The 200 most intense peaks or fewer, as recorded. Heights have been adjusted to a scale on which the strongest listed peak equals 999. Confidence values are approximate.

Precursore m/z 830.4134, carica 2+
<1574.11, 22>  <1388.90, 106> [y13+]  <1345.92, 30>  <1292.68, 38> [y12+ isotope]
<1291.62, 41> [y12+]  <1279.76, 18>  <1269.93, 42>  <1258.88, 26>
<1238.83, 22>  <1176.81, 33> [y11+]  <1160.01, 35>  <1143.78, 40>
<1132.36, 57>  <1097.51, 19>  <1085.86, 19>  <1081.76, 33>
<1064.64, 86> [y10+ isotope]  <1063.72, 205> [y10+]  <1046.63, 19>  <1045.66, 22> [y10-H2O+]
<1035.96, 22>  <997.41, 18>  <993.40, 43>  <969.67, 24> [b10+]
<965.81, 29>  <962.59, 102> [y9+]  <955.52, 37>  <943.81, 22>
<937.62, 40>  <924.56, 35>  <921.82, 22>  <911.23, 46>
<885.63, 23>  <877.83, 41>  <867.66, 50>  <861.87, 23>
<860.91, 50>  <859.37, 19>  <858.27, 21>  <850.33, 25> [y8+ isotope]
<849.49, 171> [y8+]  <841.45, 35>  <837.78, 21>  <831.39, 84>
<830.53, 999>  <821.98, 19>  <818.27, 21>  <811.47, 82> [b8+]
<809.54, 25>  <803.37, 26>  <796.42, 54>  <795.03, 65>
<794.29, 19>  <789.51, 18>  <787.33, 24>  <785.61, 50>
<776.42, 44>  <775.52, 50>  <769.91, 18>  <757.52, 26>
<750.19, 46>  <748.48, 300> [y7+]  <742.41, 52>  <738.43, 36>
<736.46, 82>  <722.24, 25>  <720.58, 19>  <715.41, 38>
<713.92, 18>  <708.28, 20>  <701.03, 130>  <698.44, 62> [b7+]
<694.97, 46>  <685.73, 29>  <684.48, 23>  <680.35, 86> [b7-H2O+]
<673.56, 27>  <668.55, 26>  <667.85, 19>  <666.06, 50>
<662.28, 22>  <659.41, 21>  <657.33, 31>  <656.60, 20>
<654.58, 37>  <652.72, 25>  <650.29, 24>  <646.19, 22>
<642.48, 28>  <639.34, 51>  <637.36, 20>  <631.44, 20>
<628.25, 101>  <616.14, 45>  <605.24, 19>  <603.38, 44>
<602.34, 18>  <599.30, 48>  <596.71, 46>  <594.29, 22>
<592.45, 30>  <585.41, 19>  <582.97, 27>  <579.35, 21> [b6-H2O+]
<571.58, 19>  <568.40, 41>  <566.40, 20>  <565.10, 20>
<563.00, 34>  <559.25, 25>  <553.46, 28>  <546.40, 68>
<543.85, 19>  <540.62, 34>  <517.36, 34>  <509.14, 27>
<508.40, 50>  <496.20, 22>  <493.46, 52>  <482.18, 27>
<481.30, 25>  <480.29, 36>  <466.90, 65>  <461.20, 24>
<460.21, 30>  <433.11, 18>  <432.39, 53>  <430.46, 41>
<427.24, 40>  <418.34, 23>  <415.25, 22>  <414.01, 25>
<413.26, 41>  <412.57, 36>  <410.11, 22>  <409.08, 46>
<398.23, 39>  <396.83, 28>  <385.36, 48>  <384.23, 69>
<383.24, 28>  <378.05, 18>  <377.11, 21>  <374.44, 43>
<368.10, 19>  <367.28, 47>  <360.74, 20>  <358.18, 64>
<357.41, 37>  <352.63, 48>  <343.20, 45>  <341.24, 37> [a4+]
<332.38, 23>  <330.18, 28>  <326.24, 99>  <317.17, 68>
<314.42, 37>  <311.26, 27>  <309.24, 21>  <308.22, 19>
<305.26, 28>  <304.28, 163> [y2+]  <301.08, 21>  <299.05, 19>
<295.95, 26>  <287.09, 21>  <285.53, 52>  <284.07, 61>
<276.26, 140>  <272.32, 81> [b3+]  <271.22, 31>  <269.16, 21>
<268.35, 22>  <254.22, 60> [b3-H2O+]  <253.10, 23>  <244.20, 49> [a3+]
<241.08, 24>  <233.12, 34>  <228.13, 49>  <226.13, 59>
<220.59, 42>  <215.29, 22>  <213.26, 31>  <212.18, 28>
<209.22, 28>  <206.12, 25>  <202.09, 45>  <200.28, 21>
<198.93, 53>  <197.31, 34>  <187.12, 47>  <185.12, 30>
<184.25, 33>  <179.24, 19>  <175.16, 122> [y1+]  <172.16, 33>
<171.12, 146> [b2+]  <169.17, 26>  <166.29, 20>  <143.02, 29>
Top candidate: VATPDLTLTGGQSDER
Reliability: 99%
Mods: none | Formula: C68H114N20O28 | Theoretical neutral mass: 1658.8111 Da | Error: +0.7 ppm | Share of listed intensity explained: 23% | Bonds covered: 11 of 15 | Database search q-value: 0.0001 | Protein match: Probable subtilase-type serine protease DR_A0283 (DR_A0283, Q9RYM8) | Species: Deinococcus radiodurans | Observed mass: 1658.812 Da

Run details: The digest was prepared with trypsin. Fragmentation method: HCD. Expect fragment mass errors of up to 0.5 m/z.